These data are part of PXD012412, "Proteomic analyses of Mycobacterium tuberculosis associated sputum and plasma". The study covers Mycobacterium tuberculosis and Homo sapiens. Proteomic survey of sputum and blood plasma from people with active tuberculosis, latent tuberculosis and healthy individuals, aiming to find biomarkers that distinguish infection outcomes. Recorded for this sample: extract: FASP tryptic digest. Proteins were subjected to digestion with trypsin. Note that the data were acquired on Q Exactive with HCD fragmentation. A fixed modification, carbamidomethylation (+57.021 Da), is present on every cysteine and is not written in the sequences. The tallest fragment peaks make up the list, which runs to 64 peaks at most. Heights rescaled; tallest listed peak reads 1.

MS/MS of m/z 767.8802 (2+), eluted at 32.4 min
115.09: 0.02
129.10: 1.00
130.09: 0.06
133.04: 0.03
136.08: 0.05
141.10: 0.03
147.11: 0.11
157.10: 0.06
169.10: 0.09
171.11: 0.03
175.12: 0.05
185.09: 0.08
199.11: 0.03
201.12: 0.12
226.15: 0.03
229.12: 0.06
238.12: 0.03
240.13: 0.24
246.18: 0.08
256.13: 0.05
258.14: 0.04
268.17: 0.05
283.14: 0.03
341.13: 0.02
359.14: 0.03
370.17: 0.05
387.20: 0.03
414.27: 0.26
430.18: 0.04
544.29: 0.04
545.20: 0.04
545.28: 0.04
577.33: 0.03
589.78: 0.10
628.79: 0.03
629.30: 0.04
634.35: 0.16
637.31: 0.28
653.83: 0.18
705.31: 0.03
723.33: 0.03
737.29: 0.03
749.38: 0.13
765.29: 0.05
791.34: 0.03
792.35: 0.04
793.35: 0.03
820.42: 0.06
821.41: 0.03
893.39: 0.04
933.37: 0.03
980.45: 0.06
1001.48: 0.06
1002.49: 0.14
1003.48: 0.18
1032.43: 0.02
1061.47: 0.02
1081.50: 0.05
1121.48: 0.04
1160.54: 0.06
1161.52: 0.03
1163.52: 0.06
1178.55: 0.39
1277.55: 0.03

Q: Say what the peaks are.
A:
y1-H2O 129.10
y1-NH3 130.09
imm(C(cam)) 133.04
imm(Y) 136.08
y1 147.11
a2 201.12
b2 229.12
y2 246.18
int PAV 268.17
int PTC-H2O 341.13
int PTC 359.14
y4 414.27
int PTCA 430.18
int PTCAN[+0.9840] 545.20
y5 577.33
y11++ 589.78
y6 634.35
y12++ 653.83
y7 749.38
y8 820.42
y9 980.45
y10 1081.50
y11-H2O 1160.54
y11-NH3 1161.52
y11 1178.55

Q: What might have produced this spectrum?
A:
1. VEKPTCAN[+0.9840]GYPAVK [near certain, 99%]

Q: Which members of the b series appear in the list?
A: b2.

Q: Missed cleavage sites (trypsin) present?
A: No missed sites.

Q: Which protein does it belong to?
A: Mucin-5AC (MUC5AC, P98088, Homo sapiens), residues 4891 to 4904.

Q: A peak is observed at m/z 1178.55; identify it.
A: m/z 1178.55 is labelled y11, which refers to the last 11 residues (PTCANGYPAVK), charge 1+.